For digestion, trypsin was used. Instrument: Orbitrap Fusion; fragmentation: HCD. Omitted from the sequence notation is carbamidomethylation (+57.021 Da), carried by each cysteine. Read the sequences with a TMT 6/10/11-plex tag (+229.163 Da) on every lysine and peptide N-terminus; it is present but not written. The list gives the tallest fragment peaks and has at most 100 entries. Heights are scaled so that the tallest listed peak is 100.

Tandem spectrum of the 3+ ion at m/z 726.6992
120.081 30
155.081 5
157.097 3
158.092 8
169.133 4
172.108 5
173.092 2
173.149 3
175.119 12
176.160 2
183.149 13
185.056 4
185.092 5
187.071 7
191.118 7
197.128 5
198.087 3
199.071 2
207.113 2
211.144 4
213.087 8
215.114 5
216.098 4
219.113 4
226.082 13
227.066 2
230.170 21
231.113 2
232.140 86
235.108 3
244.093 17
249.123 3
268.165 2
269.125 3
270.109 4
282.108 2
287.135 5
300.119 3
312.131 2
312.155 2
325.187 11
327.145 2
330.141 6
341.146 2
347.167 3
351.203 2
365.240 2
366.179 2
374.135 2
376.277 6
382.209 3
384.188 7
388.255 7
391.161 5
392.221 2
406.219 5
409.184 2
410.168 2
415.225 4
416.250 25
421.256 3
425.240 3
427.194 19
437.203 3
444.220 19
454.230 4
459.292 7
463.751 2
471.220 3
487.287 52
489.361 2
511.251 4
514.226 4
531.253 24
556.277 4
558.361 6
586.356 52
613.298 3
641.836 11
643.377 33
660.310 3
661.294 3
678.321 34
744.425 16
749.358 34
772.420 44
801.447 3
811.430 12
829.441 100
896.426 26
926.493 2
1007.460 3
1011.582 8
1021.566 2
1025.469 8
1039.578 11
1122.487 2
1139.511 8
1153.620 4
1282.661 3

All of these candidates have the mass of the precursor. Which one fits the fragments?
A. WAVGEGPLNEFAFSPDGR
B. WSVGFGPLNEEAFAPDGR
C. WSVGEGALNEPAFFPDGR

Selected: A, WAVGEGPLNEFAFSPDGR. The matched b and y ions number 20 for A, 5 for B and 5 for C.

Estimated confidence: confident
Annotation: 120.081 is imm. F; 155.081 is GP internal; 157.097 is VG internal; 158.092 is y1-NH3; 175.119 is y1; 183.149 is PL-CO internal; 185.092 is SP internal; 187.071 is GE internal; 191.118 is FA-CO internal; 207.113 is FS-CO internal; 211.144 is PL internal; 213.087 is PD internal; 215.114 is y2-NH3; 216.098 is NE-CO internal; 219.113 is FA internal; 226.082 is NE-H2O internal; 230.170 is tag ion; 232.140 is y2; 235.108 is FS internal; 244.093 is NE internal; 268.165 is GPL internal; 270.109 is PDG internal; 282.108 is SPD-H2O internal; 300.119 is SPD internal; 325.187 is PLN internal; 330.141 is y3-NH3; 341.146 is GEGP internal; 347.167 is y3; 366.179 is y7-H2O^2; 382.209 is GPLN internal; 388.255 is a1; 391.161 is NEF internal; 416.250 is b1; 427.194 is y4-NH3; 444.220 is y4; 454.230 is PLNE internal; 459.292 is a2; 487.287 is b2; 514.226 is y5-NH3; 531.253 is y5; 558.361 is a3; 586.356 is b3; 643.377 is b4; 660.310 is y6-H2O; 661.294 is y6-NH3; 678.321 is y6; 744.425 is a5; 749.358 is y7; 772.420 is b5; 801.447 is a6; 811.430 is b6-H2O; 829.441 is b6; 896.426 is y8; 926.493 is b7; 1007.460 is y9-H2O; 1011.582 is a8; 1021.566 is b8-H2O; 1025.469 is y9; 1039.578 is b8; 1122.487 is y10-NH3; 1139.511 is y10; 1153.620 is b9; 1282.661 is b10